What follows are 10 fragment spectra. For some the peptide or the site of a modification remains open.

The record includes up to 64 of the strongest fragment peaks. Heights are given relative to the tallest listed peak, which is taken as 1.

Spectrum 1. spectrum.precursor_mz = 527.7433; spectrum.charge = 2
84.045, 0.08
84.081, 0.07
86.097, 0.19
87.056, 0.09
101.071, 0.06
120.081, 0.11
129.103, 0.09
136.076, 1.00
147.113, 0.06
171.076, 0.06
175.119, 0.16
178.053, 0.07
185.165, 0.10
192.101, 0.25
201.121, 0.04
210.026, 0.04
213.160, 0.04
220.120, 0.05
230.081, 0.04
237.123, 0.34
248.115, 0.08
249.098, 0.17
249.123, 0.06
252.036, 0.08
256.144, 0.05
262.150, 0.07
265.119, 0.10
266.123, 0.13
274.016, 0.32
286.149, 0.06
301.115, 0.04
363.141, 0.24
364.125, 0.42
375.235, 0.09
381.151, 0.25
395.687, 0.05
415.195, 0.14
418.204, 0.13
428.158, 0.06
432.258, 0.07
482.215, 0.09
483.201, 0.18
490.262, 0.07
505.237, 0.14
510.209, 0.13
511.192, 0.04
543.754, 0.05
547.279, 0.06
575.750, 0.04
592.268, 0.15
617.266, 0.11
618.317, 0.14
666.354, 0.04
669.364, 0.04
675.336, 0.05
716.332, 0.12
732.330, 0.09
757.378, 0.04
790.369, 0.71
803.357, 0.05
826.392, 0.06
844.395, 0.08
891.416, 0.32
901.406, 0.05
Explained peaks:
immonium E-H2O	84.045
immonium K-NH3	84.081
immonium Q	101.071
immonium Y	136.076
y1	175.119
a2	237.123
b2	265.119
y6²⁺	395.687
y3	418.204
y5	675.336
y6	790.369
y7	891.416
Top candidate: YTDKEQDR
Estimated confidence: 95%
PTMs: none
Elemental formula: C43H67N13O18
Monoisotopic mass: 1053.4727 Da
Protein's organism: Flavobacterium johnsoniae

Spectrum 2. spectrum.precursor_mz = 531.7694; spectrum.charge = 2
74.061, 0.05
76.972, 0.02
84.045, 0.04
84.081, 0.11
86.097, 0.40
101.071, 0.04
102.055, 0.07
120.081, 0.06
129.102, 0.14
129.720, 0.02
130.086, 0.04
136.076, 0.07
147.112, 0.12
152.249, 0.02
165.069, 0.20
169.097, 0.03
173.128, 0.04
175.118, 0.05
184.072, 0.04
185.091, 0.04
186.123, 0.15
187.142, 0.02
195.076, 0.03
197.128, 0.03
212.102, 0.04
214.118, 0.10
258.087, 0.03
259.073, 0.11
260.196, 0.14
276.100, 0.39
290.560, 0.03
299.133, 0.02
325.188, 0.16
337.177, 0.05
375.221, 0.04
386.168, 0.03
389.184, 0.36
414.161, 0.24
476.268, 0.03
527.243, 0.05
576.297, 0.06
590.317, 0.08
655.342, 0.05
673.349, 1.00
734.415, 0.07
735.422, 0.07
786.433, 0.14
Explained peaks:
immonium Q-NH3	84.045
immonium K-NH3	84.081
immonium L/I	86.097
immonium Q	101.071
y1-H2O	129.102
y1-NH3	130.086
y1	147.112
b2-CH4SO	212.102
b2-H2O	258.087
b2-NH3	259.073
y2	260.196
b2	276.100
int. PGGS	299.133
b3-CH4SO	325.188
y7²⁺	337.177
y3	375.221
b3	389.184
int. PGGSD	414.161
int. PGGSDL	527.243
y6	576.297
y7-H2O	655.342
y7	673.349
y8	786.433
Top candidate: M[Oxidation]QLPGGSDLK at M+1
Estimated confidence: 99%
PTMs: oxidation on M1
Elemental formula: C44H76N12O16S
Monoisotopic mass: 1060.5223 Da

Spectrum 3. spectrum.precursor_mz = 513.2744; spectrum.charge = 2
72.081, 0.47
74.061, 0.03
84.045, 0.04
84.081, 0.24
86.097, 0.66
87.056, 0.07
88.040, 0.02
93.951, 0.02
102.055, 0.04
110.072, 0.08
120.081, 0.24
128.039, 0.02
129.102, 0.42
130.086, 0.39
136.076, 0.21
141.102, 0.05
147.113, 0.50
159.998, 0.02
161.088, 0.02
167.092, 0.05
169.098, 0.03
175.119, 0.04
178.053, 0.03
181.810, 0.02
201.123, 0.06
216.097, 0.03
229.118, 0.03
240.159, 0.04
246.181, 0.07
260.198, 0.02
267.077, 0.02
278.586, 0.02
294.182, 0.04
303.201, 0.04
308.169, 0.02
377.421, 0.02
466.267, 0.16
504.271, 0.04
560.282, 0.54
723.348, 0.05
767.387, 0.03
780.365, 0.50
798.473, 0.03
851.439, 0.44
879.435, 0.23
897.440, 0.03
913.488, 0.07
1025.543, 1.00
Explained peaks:
immonium V	72.081
immonium K-NH3	84.081
immonium L/I	86.097
immonium D	88.040
immonium F	120.081
y1-H2O	129.102
y1-NH3	130.086
immonium Y	136.076
y1	147.113
int. ID-CO	201.123
int. ID	229.118
y2	246.181
y3	303.201
y4	466.267
prec-H2O²⁺	504.271
b4	560.282
b5	723.348
b6	780.365
a7	851.439
b7	879.435
prec	1025.543
Top candidate: [Formyl]-FRIDYGVK
Estimated confidence: 75%

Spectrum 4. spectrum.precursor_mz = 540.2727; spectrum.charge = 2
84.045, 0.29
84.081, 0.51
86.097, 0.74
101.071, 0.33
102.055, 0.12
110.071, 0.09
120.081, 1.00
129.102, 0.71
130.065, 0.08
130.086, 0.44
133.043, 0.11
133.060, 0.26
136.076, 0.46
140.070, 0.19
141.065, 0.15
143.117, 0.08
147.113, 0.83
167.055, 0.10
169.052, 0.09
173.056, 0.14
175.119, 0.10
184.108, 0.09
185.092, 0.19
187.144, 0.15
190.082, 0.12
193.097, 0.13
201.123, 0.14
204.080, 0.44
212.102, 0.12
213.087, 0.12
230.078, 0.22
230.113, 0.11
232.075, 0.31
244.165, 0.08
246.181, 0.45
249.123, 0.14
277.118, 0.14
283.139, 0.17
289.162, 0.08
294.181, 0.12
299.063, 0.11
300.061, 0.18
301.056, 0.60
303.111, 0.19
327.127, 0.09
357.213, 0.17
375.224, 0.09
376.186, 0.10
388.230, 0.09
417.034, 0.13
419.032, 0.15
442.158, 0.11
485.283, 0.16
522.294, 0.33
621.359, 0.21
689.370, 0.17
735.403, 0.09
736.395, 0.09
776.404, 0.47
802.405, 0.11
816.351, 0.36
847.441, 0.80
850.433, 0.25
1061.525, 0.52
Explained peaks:
immonium E-H2O	84.045
immonium K-NH3	84.081
a1	101.071
immonium E	102.055
immonium F	120.081
y1-H2O	129.102
y1-NH3	130.086
y1	147.113
b2-H2O	212.102
b2-NH3	213.087
b2	230.113
y2	246.181
b3-H2O	327.127
y3-H2O	357.213
y3	375.224
int. VFE	376.186
b4-NH3	442.158
y4	522.294
y5	621.359
y6	735.403
b7-H2O	816.351
y7	850.433
Top candidate: QTN[Deamidated]NVFEVK
Estimated confidence: 70%
Runners-up: QTNN[Deamidated]VFEVK (25%)
Protein's organism: Flavobacterium johnsoniae

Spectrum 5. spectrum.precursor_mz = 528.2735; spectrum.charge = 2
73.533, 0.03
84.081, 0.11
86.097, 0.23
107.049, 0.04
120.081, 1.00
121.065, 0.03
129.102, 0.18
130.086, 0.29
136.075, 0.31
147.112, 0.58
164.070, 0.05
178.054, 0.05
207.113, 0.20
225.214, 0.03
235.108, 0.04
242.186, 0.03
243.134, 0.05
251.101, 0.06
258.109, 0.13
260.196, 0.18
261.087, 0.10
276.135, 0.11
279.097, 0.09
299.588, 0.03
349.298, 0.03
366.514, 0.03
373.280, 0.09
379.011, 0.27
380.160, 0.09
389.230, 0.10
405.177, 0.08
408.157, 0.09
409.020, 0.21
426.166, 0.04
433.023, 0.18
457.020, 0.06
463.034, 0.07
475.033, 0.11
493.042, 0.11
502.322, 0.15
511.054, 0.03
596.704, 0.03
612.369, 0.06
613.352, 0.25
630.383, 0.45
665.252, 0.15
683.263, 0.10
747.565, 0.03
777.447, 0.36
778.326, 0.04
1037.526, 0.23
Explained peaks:
immonium K-NH3	84.081
immonium L/I	86.097
immonium F	120.081
y1-H2O	129.102
y1-NH3	130.086
immonium Y	136.075
y1	147.112
y2-H2O	242.186
int. EL	243.134
a2	251.101
int. QE	258.109
y2	260.196
b2-H2O	261.087
int. FQ	276.135
b2	279.097
y3	373.280
y6²⁺	389.230
int. FQE	405.177
b3-H2O	408.157
b3	426.166
y4	502.322
y5-H2O	612.369
y5-NH3	613.352
y5	630.383
b5-H2O	665.252
b5	683.263
y6	777.447
Top candidate: YS[Formyl]FQELIK
Estimated confidence: 55%
Runners-up: [Formyl]-YSFQELIK (30%)

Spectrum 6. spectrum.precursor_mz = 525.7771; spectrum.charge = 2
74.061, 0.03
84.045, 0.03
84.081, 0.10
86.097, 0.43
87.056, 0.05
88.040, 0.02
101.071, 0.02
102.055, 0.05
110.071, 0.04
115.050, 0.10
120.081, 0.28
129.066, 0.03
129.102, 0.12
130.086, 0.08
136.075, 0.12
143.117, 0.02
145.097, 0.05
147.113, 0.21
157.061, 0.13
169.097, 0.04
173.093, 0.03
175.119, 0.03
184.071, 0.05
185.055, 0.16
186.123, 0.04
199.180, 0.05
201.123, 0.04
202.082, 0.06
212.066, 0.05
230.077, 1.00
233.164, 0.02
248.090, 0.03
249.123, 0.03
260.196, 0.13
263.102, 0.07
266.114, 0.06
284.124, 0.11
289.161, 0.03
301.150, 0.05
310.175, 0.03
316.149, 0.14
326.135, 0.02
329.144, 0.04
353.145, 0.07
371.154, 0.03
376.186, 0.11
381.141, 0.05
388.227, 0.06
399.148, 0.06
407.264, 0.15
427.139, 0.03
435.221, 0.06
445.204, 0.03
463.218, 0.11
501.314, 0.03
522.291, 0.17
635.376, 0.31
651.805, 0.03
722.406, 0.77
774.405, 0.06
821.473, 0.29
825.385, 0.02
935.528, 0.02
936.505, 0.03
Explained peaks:
immonium K-NH3	84.081
immonium L/I	86.097
a1	87.056
immonium D	88.040
immonium F	120.081
y1-H2O	129.102
y1-NH3	130.086
y1	147.113
int. SI	201.123
a2	202.082
b2-H2O	212.066
b2	230.077
y2	260.196
int. DF	263.102
a3	301.150
int. SID	316.149
b3	329.144
int. IDF	376.186
b4-NH3	399.148
y3	407.264
int. SIDF	463.218
y4	522.291
y5	635.376
y6	722.406
y7	821.473
y8	936.505
Top candidate: NN[Deamidated]VSIDFLK
Estimated confidence: 90%
Runners-up: N[Deamidated]NVSIDFLK (10%)
PTMs: deamidation on N2
Elemental formula: C47H75N11O16
Monoisotopic mass: 1049.5393 Da
Protein's organism: Flavobacterium johnsoniae

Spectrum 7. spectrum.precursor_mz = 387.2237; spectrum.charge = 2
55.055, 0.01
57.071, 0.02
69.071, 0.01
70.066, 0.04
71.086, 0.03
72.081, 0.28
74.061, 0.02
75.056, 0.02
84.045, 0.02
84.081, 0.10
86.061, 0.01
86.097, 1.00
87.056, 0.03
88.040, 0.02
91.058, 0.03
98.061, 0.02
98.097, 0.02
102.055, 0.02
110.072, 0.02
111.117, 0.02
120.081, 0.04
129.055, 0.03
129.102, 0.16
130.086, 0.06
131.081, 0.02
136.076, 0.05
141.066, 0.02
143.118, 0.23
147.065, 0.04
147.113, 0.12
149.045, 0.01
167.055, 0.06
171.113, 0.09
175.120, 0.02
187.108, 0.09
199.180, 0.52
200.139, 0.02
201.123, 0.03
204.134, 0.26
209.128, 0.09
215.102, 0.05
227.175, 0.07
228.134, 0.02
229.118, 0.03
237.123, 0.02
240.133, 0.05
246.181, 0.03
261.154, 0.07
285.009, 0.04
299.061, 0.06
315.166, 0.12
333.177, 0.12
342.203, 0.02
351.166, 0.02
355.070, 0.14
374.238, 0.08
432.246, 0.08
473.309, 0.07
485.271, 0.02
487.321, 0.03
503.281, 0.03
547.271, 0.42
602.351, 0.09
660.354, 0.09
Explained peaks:
immonium V	72.081
immonium K-NH3	84.081
immonium L/I	86.097
immonium D	88.040
y1-H2O	129.102
y1-NH3	130.086
int. AV-CO	143.118
y1	147.113
int. AV	171.113
a2	199.180
int. ID-CO	201.123
b2	227.175
int. ID	229.118
y2	246.181
b3	342.203
y4	432.246
y5	547.271
y6	660.354
Top candidate: LIDDAVK
Estimated confidence: 80%
Runners-up: ILLDDGK (10%)

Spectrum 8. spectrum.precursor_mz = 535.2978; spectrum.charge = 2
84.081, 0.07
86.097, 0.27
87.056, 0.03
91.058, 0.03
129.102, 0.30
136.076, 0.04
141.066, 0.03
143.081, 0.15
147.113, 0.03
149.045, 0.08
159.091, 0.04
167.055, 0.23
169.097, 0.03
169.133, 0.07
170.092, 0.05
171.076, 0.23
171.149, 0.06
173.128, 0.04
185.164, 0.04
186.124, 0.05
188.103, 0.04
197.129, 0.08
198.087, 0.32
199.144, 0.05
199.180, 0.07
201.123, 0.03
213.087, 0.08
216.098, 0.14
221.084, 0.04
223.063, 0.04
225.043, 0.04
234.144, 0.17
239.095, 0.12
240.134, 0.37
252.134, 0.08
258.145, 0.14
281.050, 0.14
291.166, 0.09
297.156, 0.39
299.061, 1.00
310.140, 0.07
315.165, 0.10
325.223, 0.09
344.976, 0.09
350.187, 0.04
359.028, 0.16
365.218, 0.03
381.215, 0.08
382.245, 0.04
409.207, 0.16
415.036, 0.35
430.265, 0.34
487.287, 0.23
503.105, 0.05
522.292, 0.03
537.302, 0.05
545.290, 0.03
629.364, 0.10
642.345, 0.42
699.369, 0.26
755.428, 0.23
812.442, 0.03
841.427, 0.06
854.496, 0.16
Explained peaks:
immonium K-NH3	84.081
immonium L/I	86.097
a1	87.056
a2	188.103
b2-H2O	198.087
b2	216.098
y2	234.144
b3-H2O	297.156
int. PDP	310.140
b3	315.165
int. PVK	325.223
int. PDPV	409.207
y4	430.265
int. PDPVK	537.302
y5	545.290
y6	642.345
y7	755.428
y8	854.496
Top candidate: [Carbamidomethyl]-GTVLPDPVKS
Estimated confidence: 50%

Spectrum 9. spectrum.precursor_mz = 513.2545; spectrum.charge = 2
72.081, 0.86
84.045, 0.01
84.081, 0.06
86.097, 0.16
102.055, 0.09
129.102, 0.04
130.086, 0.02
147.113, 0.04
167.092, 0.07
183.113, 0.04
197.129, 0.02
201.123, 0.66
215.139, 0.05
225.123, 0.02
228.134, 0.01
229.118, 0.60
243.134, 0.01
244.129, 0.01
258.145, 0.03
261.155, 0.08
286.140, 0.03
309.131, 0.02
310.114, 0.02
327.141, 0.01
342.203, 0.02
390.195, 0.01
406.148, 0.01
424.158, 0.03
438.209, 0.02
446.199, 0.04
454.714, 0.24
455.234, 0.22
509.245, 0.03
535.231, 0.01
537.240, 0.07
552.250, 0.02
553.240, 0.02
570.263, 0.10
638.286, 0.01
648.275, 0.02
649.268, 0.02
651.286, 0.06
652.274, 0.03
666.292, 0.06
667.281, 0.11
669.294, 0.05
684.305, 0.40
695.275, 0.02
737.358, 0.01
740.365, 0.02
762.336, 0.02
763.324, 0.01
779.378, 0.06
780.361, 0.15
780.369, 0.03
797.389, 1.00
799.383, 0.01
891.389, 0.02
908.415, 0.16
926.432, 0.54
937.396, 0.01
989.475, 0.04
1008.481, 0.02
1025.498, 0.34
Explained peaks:
immonium V	72.081
immonium E-H2O	84.045
immonium K-NH3	84.081
immonium L/I	86.097
immonium E	102.055
y1-H2O	129.102
y1-NH3	130.086
y1	147.113
a2	201.123
int. EL-CO	215.139
int. EL-H2O	225.123
int. LN	228.134
b2	229.118
int. EL	243.134
y2-NH3	244.129
y2	261.155
int. H[Carbamidomethyl]N	309.131
int. DH[Carbamidomethyl]	310.114
b3	342.203
y6-H2O²⁺	390.195
int. NDH[Carbamidomethyl]	424.158
y3-NH3	438.209
y7-H2O²⁺	454.714
y3	455.234
int. LNDH[Carbamidomethyl]	537.240
y4-H2O	552.250
y4-NH3	553.240
y4	570.263
y5-H2O	666.292
y5-NH3	667.281
y5	684.305
y6-H2O	779.378
y6-NH3	780.361
y6	797.389
y7-H2O	908.415
y7	926.432
prec	1025.498
Top candidate: VELNDH[Carbamidomethyl]NK
Estimated confidence: 75%

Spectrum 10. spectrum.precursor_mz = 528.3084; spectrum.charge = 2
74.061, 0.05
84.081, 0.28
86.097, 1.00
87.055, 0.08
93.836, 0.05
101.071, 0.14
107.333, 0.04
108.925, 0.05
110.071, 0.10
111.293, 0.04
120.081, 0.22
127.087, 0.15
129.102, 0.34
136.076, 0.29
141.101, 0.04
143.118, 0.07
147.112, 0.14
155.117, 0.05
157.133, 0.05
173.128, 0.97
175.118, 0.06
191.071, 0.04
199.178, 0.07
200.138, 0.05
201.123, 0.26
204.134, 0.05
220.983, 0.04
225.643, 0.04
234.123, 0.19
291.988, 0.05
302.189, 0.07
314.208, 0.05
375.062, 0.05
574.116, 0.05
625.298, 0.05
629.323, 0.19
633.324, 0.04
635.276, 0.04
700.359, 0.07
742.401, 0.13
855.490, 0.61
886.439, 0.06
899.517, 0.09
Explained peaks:
a1	74.061
immonium K-NH3	84.081
immonium L/I	86.097
immonium N	87.055
y1-H2O	129.102
y1	147.112
a2	173.128
b2	201.123
y2	204.134
b3	314.208
y6	629.323
y7	742.401
y8	855.490
Top candidate: TVLINTID[Dehydrated]GK
Estimated confidence: 40%
Runners-up: TVLINT[Dehydrated]IDGK (25%); TVLINT[Dehydrated]LDGK (25%)

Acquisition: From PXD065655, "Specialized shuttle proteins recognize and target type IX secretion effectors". The sample material stems from Flavobacterium johnsoniae. Protein cleavage by trypsin. These spectra were measured on Q Exactive Plus. Where isotope peaks gave a fragment's charge, it was converted to its singly charged m/z.